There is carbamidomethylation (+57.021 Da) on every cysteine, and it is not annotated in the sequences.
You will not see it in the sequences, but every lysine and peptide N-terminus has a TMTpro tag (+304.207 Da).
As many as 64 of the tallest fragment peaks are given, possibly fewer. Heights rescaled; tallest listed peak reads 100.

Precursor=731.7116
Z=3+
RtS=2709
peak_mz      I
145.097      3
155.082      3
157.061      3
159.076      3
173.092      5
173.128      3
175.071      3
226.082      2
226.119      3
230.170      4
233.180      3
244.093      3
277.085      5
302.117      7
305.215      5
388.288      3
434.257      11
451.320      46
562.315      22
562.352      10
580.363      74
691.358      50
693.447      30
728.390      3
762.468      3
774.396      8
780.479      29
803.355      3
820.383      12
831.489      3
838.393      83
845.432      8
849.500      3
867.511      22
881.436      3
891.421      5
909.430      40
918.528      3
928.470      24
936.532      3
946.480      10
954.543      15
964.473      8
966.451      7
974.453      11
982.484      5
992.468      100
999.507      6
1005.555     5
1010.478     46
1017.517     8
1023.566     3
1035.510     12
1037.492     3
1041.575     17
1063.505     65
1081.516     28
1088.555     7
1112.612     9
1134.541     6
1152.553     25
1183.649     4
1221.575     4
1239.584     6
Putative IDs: {"EQEM[Oxidation]ATAASSSSLEK": "99%"}
PTMs: oxidation on M4
Elemental formula: C78[13C]14H155N19[15N]4O35S
Calculated monoisotopic mass: 2192.1128 Da
Precursor error: +0.1 ppm
Cleavages seen: 14 of 14
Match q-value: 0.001
Precursor neutral mass: 2192.113 Da
Order not fixed by the main ion series: none
Fragment matches: 145.10 is int AT-CO | 155.08 is int AT-H2O | 157.06 is int SS-H2O | 159.08 is int AS | 173.09 is int AT | 175.07 is int SS | 277.09 is int EM[Oxidation] | 305.22 is cleaved tag | 434.26 is b1 | 451.32 is y1 | 562.32 is b2 | 562.35 is y2-H2O | 580.36 is y2 | 691.36 is b3 | 693.45 is y3 | 762.47 is y4-H2O | 774.40 is b4-CH4SO | 780.48 is y4 | 820.38 is b4-H2O | 838.39 is b4 | 845.43 is b5-CH4SO | 849.50 is y5-H2O | 867.51 is y5 | 881.44 is a5 | 891.42 is b5-H2O | 909.43 is b5 | 936.53 is y6-H2O | 946.48 is b6-CH4SO | 954.54 is y6 | 982.48 is a6 | 992.47 is b6-H2O | 1010.48 is b6 | 1017.52 is b7-CH4SO | 1023.57 is y7-H2O | 1041.58 is y7 | 1063.51 is b7-H2O | 1081.52 is b7 | 1088.56 is b8-CH4SO | 1112.61 is y8 | 1134.54 is b8-H2O | 1152.55 is b8 | 1183.65 is y9 | 1221.58 is b9-H2O | 1239.58 is b9

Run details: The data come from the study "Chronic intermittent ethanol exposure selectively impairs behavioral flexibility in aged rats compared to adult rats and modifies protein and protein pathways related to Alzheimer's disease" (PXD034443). The sample was prepared from Rattus norvegicus. The sample: material: hippocampus; time: young adult (8 weeks old at start); tmt mix: ethanol gavage and water gavage rats; fraction: 12. Digestion of the proteins employed trypsin. The instrument in this experiment was Q Exactive HF.